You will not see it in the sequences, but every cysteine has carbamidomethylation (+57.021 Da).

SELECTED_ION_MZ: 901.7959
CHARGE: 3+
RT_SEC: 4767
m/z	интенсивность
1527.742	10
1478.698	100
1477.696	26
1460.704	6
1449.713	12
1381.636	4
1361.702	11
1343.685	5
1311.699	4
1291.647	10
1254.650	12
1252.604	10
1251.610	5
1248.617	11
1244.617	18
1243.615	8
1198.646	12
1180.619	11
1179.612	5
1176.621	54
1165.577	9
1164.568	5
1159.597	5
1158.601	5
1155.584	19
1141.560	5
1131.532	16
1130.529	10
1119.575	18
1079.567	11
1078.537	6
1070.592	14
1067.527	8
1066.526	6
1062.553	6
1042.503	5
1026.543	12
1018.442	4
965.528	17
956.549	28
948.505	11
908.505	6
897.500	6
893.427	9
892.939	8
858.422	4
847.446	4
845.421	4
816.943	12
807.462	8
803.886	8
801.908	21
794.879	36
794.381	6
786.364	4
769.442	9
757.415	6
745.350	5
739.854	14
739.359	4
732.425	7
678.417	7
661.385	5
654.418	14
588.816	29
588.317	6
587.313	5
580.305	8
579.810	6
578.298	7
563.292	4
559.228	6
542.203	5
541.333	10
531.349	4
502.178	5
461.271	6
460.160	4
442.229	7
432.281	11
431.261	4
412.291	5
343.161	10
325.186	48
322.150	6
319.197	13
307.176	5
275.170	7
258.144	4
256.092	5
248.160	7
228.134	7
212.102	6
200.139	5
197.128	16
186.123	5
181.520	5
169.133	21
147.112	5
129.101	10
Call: LGKLEIDQEEVGTDPNGTEFVIATK
Est. probability: 99%
PTMs: none
Chemical formula: C118H191N29O43
Mass error: +0.3 ppm
Share of listed intensity explained: 34%
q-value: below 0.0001
Protein: PPIase cyclophilin-type domain-containing protein (KIW84_041491, A0A9D4XD10)
Residues: 223-247
Protein's organism: Pisum sativum
Residues whose order the peaks leave open: L1-L4, G12-T13
What each peak is: 147.112 -> y_1, 248.160 -> y_2, 319.197 -> y_3, 432.281 -> y_4, 531.349 -> y_5, 678.417 -> y_6, 807.462 -> y_7, 908.505 -> y_8, 965.528 -> y_9, 1079.567 -> y_10, 1176.621 -> y_11, 588.816 -> y_11²⁺, 1291.647 -> y_12, 1449.713 -> y_14, 412.291 -> b_4, 541.333 -> b_5, 654.418 -> b_6, 769.442 -> b_7, 897.500 -> b_8, 1026.543 -> b_9, 1155.584 -> b_10, 578.298 -> b_10²⁺, 1254.650 -> b_11, 1527.742 -> b_14, 129.101 -> y_1-H2O, 661.385 -> y_6-NH3, 948.505 -> y_9-NH3, 1062.553 -> y_10-NH3, 1158.601 -> y_11-H2O, 1159.597 -> y_11-NH3, 579.810 -> y_11-H2O²⁺, 580.305 -> y_11-NH3²⁺, 258.144 -> int VGT, 431.261 -> int FVIA, 502.178 -> int DQEE

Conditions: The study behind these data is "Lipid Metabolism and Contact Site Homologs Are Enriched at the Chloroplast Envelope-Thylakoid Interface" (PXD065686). Organism: Lathyrus oleraceus. Sample details: material: chloroplast membrane fraction; extract: sucrose gradient membrane fraction, in-gel tryptic digest. Proteolytic enzyme: trypsin. Recorded on Orbitrap Eclipse.